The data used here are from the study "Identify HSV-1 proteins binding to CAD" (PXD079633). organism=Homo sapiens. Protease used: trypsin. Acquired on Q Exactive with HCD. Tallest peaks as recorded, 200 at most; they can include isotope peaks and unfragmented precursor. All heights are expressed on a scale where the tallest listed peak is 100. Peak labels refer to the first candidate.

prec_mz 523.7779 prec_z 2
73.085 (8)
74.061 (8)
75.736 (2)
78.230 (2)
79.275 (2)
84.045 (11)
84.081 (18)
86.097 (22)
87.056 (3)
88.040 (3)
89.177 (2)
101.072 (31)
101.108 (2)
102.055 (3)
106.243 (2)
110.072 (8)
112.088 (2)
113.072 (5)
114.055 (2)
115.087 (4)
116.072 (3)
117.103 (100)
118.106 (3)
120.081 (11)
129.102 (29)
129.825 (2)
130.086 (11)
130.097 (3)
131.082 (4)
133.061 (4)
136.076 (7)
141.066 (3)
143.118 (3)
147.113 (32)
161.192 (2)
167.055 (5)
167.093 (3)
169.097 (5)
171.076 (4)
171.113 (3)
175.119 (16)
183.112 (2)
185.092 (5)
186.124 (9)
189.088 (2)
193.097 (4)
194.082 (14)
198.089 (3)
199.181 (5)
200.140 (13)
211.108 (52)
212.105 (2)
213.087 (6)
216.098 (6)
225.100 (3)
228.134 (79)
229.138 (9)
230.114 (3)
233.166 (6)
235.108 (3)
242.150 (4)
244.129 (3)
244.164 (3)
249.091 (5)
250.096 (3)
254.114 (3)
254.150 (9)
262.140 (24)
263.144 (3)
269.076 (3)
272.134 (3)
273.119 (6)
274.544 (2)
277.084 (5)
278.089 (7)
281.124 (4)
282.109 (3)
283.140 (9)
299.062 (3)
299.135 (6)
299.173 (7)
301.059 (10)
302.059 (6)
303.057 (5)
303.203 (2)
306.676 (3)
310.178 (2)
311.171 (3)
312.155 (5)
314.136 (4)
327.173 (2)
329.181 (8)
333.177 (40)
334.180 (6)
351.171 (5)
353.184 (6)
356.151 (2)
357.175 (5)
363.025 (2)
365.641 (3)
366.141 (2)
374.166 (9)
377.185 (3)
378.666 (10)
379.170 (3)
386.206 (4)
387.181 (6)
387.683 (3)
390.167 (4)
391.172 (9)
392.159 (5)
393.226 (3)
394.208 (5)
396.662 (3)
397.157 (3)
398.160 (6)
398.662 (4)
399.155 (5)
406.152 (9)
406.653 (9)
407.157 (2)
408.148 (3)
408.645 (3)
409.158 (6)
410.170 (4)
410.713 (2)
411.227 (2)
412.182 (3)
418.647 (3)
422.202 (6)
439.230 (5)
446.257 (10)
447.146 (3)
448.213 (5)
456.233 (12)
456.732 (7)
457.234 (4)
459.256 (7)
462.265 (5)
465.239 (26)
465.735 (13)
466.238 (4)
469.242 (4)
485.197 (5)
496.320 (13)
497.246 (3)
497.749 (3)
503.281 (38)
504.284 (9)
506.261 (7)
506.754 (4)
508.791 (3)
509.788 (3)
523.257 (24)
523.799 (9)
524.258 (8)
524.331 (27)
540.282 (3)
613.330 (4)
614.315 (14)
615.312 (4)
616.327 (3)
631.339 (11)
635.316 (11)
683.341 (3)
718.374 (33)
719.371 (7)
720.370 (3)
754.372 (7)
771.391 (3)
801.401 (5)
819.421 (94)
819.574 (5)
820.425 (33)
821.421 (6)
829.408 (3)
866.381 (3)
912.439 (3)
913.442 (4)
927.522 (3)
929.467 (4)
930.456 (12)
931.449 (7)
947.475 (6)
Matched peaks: 74.061: imm. T, 84.045: imm. Q-NH3, 84.081: imm. K-NH3, 86.097: imm. L/I, 88.040: imm. D, 101.072: imm. Q, 101.108: imm. K, 129.102: y1-H2O, 130.086: y1-NH3, 143.118: GL-CO internal, 147.113: y1, 171.076: TS-H2O internal, 171.113: GL internal, 189.088: TS internal, 198.089: SQ-H2O internal, 200.140: a2, 211.108: b2-NH3, 216.098: SQ internal, 228.134: b2, 229.138: b2 isotope, 230.114: QT internal, 242.150: GLA internal, 244.129: y2-H2O, 262.140: y2, 263.144: y2 isotope, 273.119: SQG internal, 299.173: QGL internal, 311.171: b3-H2O, 312.155: b3-NH3, 329.181: b3, 333.177: y3, 334.180: y3 isotope, 357.175: GLAD internal, 374.166: TSQG internal, 386.206: SQGL internal, 446.257: y4, 465.239: y9-H2O++, 465.735: y9-NH3++, 466.238: y9-NH3++ isotope, 503.281: y5, 504.284: y5 isotope, 613.330: y6-H2O, 614.315: y6-NH3, 631.339: y6, 718.374: y7, 819.421: y8, 820.425: y8 isotope, 929.467: y9-H2O, 930.456: y9-NH3, 947.475: y9
Rank 1: VQTSQGLADK
Probability: 0.99
Modified residues: none
Chemical formula: C43H75N13O17
Monoisotopic mass: 1045.5404 Da
Mass error: +0.8 ppm
Share of listed intensity explained: 51%
Bond coverage: 9 of 9
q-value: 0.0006
From protein: Multifunctional protein CAD (CAD, P27708)
Protein positions: 440-449
Termini: one end was not made by the enzyme
Order not shown by the fragments: none